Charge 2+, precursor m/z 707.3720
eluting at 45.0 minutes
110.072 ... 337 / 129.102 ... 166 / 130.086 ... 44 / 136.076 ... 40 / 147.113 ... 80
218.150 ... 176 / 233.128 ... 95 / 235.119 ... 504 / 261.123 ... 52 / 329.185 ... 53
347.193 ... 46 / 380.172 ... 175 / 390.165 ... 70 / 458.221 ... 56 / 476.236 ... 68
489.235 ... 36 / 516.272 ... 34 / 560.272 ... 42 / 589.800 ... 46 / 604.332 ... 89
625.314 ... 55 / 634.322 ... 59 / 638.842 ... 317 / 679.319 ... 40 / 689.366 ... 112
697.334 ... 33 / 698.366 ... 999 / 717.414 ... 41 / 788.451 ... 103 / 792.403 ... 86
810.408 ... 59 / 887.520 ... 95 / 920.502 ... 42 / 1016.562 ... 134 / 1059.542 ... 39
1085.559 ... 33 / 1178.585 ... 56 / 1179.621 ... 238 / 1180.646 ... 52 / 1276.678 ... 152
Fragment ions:
ion	m/z
y1 +K	147.11
y2 +A	218.15
y3 +E	347.19
y4 +E	476.24
y5 +K	604.33
y6 +I	717.41
y7 +A	788.45
y8 +V	887.52
y9 +E	1016.56
y10 +Y	1179.62
y11 +P	1276.68
y11++	638.84
b2 +HP	235.12
b6	697.33
b7 +I	810.41
b11++	634.32
y1-H2O	129.10
y1-NH3	130.09
y3-H2O	329.19
y4-H2O	458.22
b3-H2O	380.17
b6-H2O	679.32
b7-H2O	792.40
b8-H2O	920.50
b10-H2O	1178.59
b10-H2O++	589.80
b11-H2O++	625.31
prec-H2O++	698.37
internal PY-CO	233.13
internal PY	261.12
internal PYE	390.17
internal PYEV	489.24
internal PYEVA	560.27
Imm-H	110.07
Imm-Y	136.08
Proposed peptide: HPYEVAIKEEAK
Assignment confidence: high
Modifications: none | Monoisotopic mass: 1412.7300 Da | Error: -0.4 ppm | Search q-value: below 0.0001 | Organism: Mus musculus

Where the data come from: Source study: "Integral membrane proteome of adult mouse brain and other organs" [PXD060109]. This sample is of Mus musculus origin. Sample details: genotype: wild type; material: kidney; extract: integral membrane fraction (carbonate-extracted); time: adult. Protein cleavage by trypsin.